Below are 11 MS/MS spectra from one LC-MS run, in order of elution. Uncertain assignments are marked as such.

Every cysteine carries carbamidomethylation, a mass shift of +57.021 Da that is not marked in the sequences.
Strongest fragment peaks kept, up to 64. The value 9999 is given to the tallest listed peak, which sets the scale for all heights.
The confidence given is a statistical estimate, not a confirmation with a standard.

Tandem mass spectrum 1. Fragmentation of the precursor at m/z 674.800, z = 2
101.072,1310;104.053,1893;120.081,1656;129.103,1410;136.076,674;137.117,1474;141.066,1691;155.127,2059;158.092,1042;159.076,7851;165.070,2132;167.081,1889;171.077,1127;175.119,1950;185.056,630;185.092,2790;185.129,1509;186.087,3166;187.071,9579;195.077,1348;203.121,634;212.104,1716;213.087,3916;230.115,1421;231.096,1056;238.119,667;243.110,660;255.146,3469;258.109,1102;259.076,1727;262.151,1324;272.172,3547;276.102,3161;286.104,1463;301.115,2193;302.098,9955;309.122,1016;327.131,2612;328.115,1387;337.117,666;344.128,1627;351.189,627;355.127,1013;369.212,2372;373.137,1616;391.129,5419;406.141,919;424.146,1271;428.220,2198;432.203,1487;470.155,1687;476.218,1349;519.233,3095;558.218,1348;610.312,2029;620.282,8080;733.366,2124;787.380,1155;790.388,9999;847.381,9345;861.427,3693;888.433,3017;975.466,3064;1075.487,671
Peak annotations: [(175.12, "y1+ +R"), (272.17, "y2+ +P"), (432.20, "y3+ +C"), (519.23, "y4+ +S"), (620.28, "y5+ +T"), (733.37, "y6+ +L"), (790.39, "y7+ +G"), (861.43, "y8+ +A"), (975.47, "y9+ +N"), (187.07, "b2+ +DA"), (302.10, "b3+ +D"), (373.14, "b4+ +A"), (558.22, "b6+ +NA"), (158.09, "y1-NH3+"), (255.15, "y2-NH3+"), (355.13, "b4-H2O+"), (470.16, "b5-NH3+"), (159.08, "a2+"), (186.09, "AN internal"), (243.11, "NAG internal"), (258.11, "ADA internal"), (301.12, "DAN internal")]
Top hit: DADANAGLTSCPR picked at isotope +1
Estimated confidence: fairly high, 90%
Theoretical neutral mass: 1346.5885 Da | Stretches of unproven order: D1-A2

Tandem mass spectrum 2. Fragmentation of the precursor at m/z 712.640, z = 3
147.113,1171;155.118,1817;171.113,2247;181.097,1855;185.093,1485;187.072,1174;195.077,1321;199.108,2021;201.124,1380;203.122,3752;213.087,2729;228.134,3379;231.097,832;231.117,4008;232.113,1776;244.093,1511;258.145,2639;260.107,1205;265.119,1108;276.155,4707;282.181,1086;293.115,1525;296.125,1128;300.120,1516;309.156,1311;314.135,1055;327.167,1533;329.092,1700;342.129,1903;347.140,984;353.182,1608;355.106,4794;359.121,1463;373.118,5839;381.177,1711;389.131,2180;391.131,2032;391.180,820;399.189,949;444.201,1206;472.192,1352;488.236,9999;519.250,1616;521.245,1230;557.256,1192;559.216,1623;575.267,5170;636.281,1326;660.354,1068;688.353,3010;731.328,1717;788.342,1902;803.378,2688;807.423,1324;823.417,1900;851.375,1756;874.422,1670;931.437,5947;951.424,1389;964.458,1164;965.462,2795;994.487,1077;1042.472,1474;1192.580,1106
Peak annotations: [(147.11, "y1+ +K"), (276.16, "y2+ +E"), (391.18, "y3+ +D"), (488.24, "y4+ +P"), (575.27, "y5+ +S"), (688.35, "y6+ +L"), (803.38, "y7+ +D"), (874.42, "y8+ +A"), (931.44, "y9+ +G"), (231.10, "b2+ +ET"), (391.13, "b3+ +C"), (258.15, "y2-H2O+"), (557.26, "y5-H2O+"), (1042.47, "y10-NH3+"), (521.25, "y10-H2O++"), (213.09, "b2-H2O+"), (373.12, "b3-H2O+"), (472.19, "b4-H2O+"), (559.22, "b5-H2O+"), (171.11, "PT-CO internal"), (181.10, "PT-H2O internal"), (185.09, "SP internal"), (187.07, "GE internal"), (199.11, "PT internal"), (201.12, "LS internal"), (232.11, "CV-CO internal"), (244.09, "GAD internal"), (260.11, "CV internal"), (296.13, "DPT-H2O internal"), (300.12, "SPD internal"), (309.16, "PTQ-H2O internal"), (314.14, "DPT internal"), (327.17, "PTQ internal"), (342.13, "EDP internal"), (347.14, "CVS internal"), (389.13, "SGED internal")]
Top hit: ETCVSGEDPTQGADLSPDEK picked at isotope +1
Estimated confidence: fairly high, 90%
Theoretical neutral mass: 2133.9008 Da | Stretches of unproven order: E1-T2, V4-Q11

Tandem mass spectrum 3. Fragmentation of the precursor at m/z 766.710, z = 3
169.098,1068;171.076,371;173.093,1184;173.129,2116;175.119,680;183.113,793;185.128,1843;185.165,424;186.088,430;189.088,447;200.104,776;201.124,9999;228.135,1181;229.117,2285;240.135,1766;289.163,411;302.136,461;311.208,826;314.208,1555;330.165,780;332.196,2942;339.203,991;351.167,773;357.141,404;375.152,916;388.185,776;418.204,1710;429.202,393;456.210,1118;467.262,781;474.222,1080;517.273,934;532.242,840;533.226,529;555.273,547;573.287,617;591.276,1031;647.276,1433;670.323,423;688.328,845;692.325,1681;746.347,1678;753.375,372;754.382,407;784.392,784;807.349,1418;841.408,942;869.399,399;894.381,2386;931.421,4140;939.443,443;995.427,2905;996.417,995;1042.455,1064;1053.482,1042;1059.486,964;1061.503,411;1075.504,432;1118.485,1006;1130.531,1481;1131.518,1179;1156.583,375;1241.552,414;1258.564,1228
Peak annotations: [(175.12, "y1+ +R"), (289.16, "y2+ +N"), (418.20, "y3+ +E"), (533.23, "y4+ +D"), (647.28, "y5+ +N"), (746.35, "y6+ +V"), (931.42, "y8+ +GQ"), (1059.49, "y9+ +Q"), (1130.53, "y10+ +A"), (1258.56, "y11+ +Q"), (173.09, "b2+ +TA"), (375.15, "b4+ +SD"), (474.22, "b5+ +V"), (573.29, "b6+ +V"), (1042.46, "y9-NH3+"), (1241.55, "y11-NH3+"), (670.32, "y12-H2O++"), (357.14, "b4-H2O+"), (456.21, "b5-H2O+"), (555.27, "b6-H2O+"), (240.14, "PAA internal"), (302.14, "SDV internal"), (339.20, "PAAV internal"), (467.26, "PAAVQ internal")]
Top hit: TASDVVQPAAVQAQGQVNDENR picked at isotope +1
Estimated confidence: fairly high, 90%
Theoretical neutral mass: 2296.1044 Da | Stretches of unproven order: T1-A2, S3-D4, Q7-V11, G15-Q16

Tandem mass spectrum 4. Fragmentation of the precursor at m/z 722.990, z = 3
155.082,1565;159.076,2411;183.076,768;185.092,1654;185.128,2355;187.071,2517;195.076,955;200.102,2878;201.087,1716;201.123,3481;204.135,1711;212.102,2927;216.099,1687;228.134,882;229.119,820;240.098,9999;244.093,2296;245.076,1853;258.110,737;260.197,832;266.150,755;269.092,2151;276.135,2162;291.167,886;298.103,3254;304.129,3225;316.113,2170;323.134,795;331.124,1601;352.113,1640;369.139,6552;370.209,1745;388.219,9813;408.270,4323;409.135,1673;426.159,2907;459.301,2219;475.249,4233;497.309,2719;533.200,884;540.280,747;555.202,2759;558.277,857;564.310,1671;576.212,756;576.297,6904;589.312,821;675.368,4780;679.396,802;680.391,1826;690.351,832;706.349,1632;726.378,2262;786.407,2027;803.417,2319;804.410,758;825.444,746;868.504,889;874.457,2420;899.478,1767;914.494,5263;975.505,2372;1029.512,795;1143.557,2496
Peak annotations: [(204.14, "y2+ +GK"), (291.17, "y3+ +S"), (388.22, "y4+ +P"), (475.25, "y5+ +S"), (576.30, "y6+ +T"), (675.37, "y7+ +V"), (803.42, "y8+ +Q"), (874.46, "y9+ +A"), (975.51, "y10+ +T"), (258.11, "b2+ +Q(+0.98)Q"), (370.21, "y4-H2O+"), (558.28, "y6-H2O+"), (786.41, "y8-NH3+"), (240.10, "b2-H2O+"), (369.14, "b3-H2O+"), (426.16, "b4-H2O+"), (555.20, "b5-H2O+"), (159.08, "AS internal"), (183.08, "EA-H2O internal"), (185.09, "SP internal"), (187.07, "EG internal"), (200.10, "AQ internal"), (201.09, "EA internal"), (201.12, "VT internal"), (216.10, "SQ internal"), (228.13, "QV internal"), (244.09, "QD internal"), (298.10, "EGE-H2O internal"), (316.11, "EGE internal"), (331.12, "SQD internal")]
Top hit: Q(+0.98)QEGEASSQDMTAQVTSPSGK
Estimated confidence: fairly high, 85%
Lower-ranked matches: QQEGEASSQDMTAQVTSPSGK picked at isotope +1, very low, 10%
The 1 Da shift has two readings: isotope or deamidation.
Theoretical neutral mass: 2165.9383 Da | Stretches of unproven order: Q1-Q2, E3-M11, G20-K21

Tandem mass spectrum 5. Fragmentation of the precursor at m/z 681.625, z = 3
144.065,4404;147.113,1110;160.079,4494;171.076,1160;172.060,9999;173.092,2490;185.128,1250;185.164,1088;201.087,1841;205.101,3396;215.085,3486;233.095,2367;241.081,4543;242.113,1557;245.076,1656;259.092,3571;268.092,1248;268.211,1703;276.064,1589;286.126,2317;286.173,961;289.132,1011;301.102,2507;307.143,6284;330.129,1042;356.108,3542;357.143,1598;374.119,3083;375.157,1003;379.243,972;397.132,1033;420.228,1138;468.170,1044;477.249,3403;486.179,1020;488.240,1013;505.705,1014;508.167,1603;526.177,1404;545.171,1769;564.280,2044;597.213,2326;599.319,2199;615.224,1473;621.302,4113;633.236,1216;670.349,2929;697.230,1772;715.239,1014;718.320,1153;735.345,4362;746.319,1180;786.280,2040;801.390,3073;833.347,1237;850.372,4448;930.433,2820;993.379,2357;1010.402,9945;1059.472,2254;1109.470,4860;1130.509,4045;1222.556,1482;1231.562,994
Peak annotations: [(147.11, "y1+ +K"), (307.14, "y2+ +C"), (420.23, "y3+ +L"), (477.25, "y4+ +G"), (564.28, "y5+ +S"), (621.30, "y6+ +G"), (735.35, "y7+ +N"), (850.37, "y8+ +D"), (1010.40, "y9+ +C"), (505.71, "y9++"), (1109.47, "y10+ +V"), (1222.56, "y11+ +L"), (289.13, "y2-H2O+"), (718.32, "y7-NH3+"), (833.35, "y8-NH3+"), (993.38, "y9-NH3+"), (286.17, "TAL internal")]
Top hit: CEEETTALVCDNGSGLCK
Estimated confidence: fairly high, 90%
Theoretical neutral mass: 2041.8391 Da | Stretches of unproven order: C1-A7

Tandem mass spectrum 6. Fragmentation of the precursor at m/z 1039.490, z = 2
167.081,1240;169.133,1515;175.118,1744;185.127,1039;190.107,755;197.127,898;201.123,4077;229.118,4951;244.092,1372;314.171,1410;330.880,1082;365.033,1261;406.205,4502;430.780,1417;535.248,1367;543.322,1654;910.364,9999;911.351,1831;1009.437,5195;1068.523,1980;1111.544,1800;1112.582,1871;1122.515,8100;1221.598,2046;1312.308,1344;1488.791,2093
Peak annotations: [(175.12, "y1+ +R"), (406.21, "y4+ +GSS"), (535.25, "y5+ +E"), (910.36, "y8+ +CSQ"), (1009.44, "y9+ +V"), (1122.52, "y10+ +L"), (1221.60, "y11+ +V"), (229.12, "b2+ +DI"), (201.12, "a2+")]
Top hit: DILSN(+0.98)GQQVLVCSQEGSSR
Estimated confidence: medium, 70%
Lower-ranked matches: DILSNGQ(+0.98)QVLVCSQEGSSR, very low, 10%; DILSNGQQ(+0.98)VLVCSQEGSSR, very low, 10%
The doubt is over which residue is modified.

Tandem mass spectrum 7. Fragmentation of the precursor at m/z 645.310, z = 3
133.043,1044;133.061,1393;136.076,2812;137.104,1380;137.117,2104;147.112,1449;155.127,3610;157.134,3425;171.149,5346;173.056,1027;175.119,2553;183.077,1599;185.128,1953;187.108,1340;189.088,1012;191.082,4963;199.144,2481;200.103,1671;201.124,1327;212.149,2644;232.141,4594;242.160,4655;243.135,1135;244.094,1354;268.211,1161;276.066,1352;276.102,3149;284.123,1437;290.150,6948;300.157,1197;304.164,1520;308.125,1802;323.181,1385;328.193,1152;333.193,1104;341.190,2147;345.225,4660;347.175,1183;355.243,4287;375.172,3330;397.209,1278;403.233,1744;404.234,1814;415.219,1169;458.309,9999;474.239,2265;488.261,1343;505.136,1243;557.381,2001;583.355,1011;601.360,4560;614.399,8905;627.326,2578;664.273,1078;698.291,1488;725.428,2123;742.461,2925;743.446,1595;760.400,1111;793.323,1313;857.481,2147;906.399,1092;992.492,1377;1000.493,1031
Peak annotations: [(175.12, "y1+ +R"), (232.14, "y2+ +G"), (345.23, "y3+ +L"), (458.31, "y4+ +L"), (557.38, "y5+ +V"), (614.40, "y6+ +G"), (742.46, "y7+ +Q"), (857.48, "y8+ +D"), (199.14, "b2+ +VV"), (474.24, "b5+ +SGM"), (725.43, "y7-NH3+"), (171.15, "a2+"), (276.10, "SGM internal"), (375.17, "VSGM internal"), (505.14, "N(+0.98)CND internal"), (133.04, "imm. C(cam)")]
Top hit: VVSGMVN(+0.98)CNDDQGVLLGR
Estimated confidence: low, 55%
Lower-ranked matches: VVSGMVNCN(+0.98)DDQGVLLGR, very low, 35%; VVSGMVNCNDDQGVLLGR picked at isotope +1, very low, 5%

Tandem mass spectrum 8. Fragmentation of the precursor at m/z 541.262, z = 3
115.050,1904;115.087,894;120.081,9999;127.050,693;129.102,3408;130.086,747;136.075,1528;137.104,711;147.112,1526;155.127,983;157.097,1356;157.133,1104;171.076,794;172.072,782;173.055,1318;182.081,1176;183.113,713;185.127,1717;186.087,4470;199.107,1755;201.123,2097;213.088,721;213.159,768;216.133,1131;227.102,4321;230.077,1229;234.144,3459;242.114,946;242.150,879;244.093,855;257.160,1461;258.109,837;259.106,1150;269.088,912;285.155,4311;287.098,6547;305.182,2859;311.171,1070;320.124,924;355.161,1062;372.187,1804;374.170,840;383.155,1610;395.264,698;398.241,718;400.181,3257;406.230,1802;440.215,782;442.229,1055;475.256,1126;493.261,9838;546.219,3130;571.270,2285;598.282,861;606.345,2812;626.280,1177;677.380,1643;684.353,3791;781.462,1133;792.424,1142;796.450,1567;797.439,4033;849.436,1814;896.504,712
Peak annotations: [(147.11, "y1+ +K"), (234.14, "y2+ +S"), (305.18, "y3+ +A"), (406.23, "y4+ +T"), (493.26, "y5+ +S"), (606.35, "y6+ +I"), (677.38, "y7+ +A"), (849.44, "y9+ +GD"), (173.06, "b2+ +N(+0.98)G"), (287.10, "b3+ +N"), (400.18, "b4+ +L"), (626.28, "b6+ +PE"), (129.10, "y1-H2O+"), (130.09, "y1-NH3+"), (216.13, "y2-H2O+"), (475.26, "y5-H2O+"), (269.09, "b3-H2O+"), (383.16, "b4-NH3+"), (259.11, "a3+"), (372.19, "a4+"), (598.28, "a6+"), (157.13, "AI-CO internal"), (172.07, "GN internal"), (183.11, "IS-H2O internal"), (185.13, "AI internal"), (199.11, "PE-CO internal"), (201.12, "IS internal"), (227.10, "PE internal"), (244.09, "GDA internal"), (285.16, "GNL internal"), (320.12, "FGD internal"), (374.17, "PEF internal"), (546.22, "PEFGD internal"), (120.08, "imm. F")]
Top hit: N(+0.98)GNLPEFGDAISTASK
Estimated confidence: fairly high, 85%
Lower-ranked matches: NGN(+0.98)LPEFGDAISTASK, very low, 15%
The doubt is over which residue is modified.
Theoretical neutral mass: 1620.7631 Da | Stretches of unproven order: N1-G2, P5-E6, G8-D9

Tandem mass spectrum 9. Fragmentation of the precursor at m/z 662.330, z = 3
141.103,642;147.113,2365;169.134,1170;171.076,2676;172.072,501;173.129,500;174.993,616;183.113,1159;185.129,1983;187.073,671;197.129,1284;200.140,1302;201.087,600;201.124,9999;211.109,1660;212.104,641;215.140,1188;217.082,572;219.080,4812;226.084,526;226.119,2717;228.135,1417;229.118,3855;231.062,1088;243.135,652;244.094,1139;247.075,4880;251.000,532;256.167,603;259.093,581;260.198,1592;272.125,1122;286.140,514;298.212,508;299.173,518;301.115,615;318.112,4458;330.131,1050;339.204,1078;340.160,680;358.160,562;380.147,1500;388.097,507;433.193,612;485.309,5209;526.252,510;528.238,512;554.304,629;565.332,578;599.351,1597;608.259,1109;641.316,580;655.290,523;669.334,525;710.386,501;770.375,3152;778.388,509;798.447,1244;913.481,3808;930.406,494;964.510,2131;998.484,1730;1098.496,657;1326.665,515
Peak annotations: [(147.11, "y1+ +K"), (260.20, "y2+ +I"), (485.31, "y4+ +PQ"), (599.35, "y5+ +N"), (798.45, "y7+ +AQ"), (913.48, "y8+ +D"), (1326.67, "y12+"), (247.08, "b2+ +DM"), (318.11, "b3+ +A"), (710.39, "y6-NH3+"), (219.08, "a2+"), (299.17, "ALN internal"), (301.12, "GNE internal"), (339.20, "PQI internal"), (340.16, "QNP internal"), (358.16, "EID internal")]
Top hit: DMALNIGNEIDAQNPQIK picked at isotope +1
Estimated confidence: medium, 65%
Lower-ranked matches: DMALN(+0.98)IGNEIDAQNPQIK, very low, 20%
The 1 Da shift has two readings: isotope or deamidation.

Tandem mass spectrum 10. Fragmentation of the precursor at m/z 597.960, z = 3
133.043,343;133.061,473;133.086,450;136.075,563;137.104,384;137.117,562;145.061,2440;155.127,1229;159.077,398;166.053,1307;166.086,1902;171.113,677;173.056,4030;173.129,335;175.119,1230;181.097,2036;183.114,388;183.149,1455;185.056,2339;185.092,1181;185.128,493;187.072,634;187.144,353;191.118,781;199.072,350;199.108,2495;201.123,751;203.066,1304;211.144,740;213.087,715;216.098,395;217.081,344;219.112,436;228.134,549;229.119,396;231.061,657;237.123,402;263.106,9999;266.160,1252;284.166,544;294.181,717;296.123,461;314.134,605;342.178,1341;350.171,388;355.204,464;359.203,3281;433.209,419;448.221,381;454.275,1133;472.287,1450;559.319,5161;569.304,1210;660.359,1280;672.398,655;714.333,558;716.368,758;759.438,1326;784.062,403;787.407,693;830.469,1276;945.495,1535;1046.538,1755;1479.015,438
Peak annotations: [(175.12, "y1+ +R"), (359.20, "y3+ +PS"), (472.29, "y4+ +L"), (559.32, "y5+ +S"), (672.40, "y6+ +L"), (759.44, "y7+ +S"), (830.47, "y8+ +A"), (945.50, "y9+ +D"), (1046.54, "y10+ +T"), (173.06, "b1+ +(+43.01)-E"), (342.18, "y3-NH3+"), (454.28, "y4-H2O+"), (228.13, "y4-NH3++"), (145.06, "a1+"), (296.12, "DPT-H2O internal"), (314.13, "DPT internal")]
Top hit: (+43.01)-EFDPTITDASLSLPSR
Estimated confidence: high, 99%
Theoretical neutral mass: 1790.8687 Da | Stretches of unproven order: F2-I6, P14-S15

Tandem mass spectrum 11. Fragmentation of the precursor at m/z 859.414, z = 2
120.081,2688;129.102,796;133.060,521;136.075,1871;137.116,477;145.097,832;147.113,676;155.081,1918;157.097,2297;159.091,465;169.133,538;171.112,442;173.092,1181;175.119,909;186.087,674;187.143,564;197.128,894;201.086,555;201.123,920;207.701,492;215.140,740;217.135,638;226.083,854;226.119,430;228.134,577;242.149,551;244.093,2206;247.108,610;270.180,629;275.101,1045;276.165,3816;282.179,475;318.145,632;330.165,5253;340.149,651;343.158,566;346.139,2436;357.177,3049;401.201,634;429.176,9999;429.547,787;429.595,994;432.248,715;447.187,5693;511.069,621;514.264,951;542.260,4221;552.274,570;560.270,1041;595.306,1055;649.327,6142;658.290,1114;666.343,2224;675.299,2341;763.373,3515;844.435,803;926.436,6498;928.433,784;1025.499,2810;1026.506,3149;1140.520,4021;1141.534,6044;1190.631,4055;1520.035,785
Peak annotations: [(175.12, "y1+ +R"), (276.17, "y2+ +T"), (552.27, "y4+ +FE"), (649.33, "y5+ +P"), (763.37, "y6+ +N"), (926.44, "y7+ +Y"), (1025.50, "y8+ +V"), (1140.52, "y9+ +D"), (275.10, "b2-NH3+"), (346.14, "b3-NH3+"), (447.19, "b4-NH3+"), (560.27, "b5-NH3+"), (675.30, "b6-NH3+"), (330.17, "TLD internal"), (401.20, "ATLD internal"), (120.08, "imm. F"), (136.08, "imm. Y"), (1026.51, "y8+ isotope")]
Top hit: QYATLDVYNPFETR picked at isotope +1
Estimated confidence: medium, 65%
Lower-ranked matches: Q(+0.98)YATLDVYNPFETR, very low, 25%
The 1 Da shift has two readings: isotope or deamidation.

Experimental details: The sample analysed here came from Homo sapiens. Sample details: material: eutopic endometrial stromal cells; method: SILAC spike-in standard, Q Exactive LC-MS/MS. Protease used: trypsin. The fragments were produced by HCD.